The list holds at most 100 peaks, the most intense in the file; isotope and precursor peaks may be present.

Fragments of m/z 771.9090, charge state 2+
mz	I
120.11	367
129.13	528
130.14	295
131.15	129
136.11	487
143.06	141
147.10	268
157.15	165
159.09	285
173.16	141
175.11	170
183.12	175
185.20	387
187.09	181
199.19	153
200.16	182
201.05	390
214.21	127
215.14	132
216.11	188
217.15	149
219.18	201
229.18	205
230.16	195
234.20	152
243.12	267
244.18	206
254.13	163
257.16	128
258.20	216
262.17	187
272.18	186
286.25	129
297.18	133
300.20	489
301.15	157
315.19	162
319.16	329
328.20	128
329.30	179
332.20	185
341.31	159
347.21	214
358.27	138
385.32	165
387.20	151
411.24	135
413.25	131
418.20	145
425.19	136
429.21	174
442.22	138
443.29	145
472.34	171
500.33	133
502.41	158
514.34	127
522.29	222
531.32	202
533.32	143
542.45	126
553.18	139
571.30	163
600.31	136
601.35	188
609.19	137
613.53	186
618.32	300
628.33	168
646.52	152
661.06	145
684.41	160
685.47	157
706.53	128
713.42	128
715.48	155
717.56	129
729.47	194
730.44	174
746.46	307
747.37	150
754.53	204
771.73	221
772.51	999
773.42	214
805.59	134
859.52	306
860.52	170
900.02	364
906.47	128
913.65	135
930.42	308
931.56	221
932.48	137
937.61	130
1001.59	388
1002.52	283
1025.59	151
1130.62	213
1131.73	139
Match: IADLEAALQSAQNAK (confidence 0.99)
Modifications: none
Precursor error: -1.0 ppm
Explained intensity: 31%
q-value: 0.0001
Protein match: Uncharacterized protein (A0A913WWE5)
Position in protein: 2202-2216
Precursor neutral mass: 1541.803 Da
Labelled peaks:
  129.13 y1-H2O
  300.20 b3
  1001.59 y10
  185.20 b2
  930.42 y9
  746.46 y7
  859.52 y8
  618.32 y6
  1002.52 y10 isotope
  147.10 y1
  931.56 y9 isotope
  1130.62 y11
  531.32 y5
  272.18 a3
  332.20 y3
  200.16 y2-H2O
  860.52 y8 isotope
  157.15 a2
  684.41 b7
  715.48 y14 2+
  747.37 y7 isotope
  443.29 y4-NH3
  1131.73 y11 isotope
  442.22 y4-H2O
  413.25 b4
  514.34 a5 or y5-NH3
  542.45 b5

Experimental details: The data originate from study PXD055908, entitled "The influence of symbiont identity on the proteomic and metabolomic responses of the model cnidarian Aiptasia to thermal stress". The sample material stems from Exaiptasia diaphana. Recorded for this sample: material: host tissue fraction (symbionts removed). Enzyme: trypsin. Precursors were fragmented using HCD; instrument: Orbitrap Fusion Lumos. Fragment tolerance: 0.5 m/z.